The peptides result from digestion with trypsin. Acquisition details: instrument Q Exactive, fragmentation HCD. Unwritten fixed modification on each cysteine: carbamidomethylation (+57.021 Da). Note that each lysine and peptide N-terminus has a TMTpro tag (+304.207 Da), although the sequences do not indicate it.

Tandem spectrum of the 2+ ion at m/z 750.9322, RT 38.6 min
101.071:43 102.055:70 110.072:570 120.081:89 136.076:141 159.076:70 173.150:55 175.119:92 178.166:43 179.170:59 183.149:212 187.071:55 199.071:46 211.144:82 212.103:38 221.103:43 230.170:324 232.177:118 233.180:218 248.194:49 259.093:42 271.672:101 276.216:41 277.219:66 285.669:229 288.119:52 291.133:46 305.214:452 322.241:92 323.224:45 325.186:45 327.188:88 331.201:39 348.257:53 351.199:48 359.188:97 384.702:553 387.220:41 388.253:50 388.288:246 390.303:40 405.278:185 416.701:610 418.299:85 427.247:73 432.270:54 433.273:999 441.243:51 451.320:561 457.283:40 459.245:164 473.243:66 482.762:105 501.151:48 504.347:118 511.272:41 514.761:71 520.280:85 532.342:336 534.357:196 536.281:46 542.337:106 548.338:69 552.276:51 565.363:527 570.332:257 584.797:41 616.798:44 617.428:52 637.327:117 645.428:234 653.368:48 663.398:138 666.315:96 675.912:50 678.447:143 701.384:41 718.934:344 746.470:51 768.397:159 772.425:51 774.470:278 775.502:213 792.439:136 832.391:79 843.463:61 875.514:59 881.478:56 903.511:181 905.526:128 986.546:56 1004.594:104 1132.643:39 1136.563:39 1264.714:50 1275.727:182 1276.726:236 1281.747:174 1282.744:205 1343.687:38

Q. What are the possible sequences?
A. QVLEEM[Oxidation]K (confidence 0.98)

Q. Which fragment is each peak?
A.
101.071 imm. Q
102.055 imm. E
305.214 intact tag
405.278 a_1
433.273 b_1
451.320 y_1
504.347 a_2
532.342 b_2
534.357 y_2-CH4SO
617.428 a_3
645.428 b_3
663.398 y_3-CH4SO
718.934 precursor-CH4SO(2+)
746.470 a_4
774.470 b_4
792.439 y_4-CH4SO
875.514 a_5
903.511 b_5
905.526 y_5-CH4SO
986.546 b_6-CH4SO
1004.594 y_6-CH4SO

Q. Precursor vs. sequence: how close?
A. From the calculated m/z, 750.9330, an error of -1.1 ppm follows.

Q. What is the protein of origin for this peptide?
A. DNA replication complex GINS protein PSF1 (GINS1, Q14691), residues 31 to 37.

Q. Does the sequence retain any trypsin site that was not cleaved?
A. Count: 0.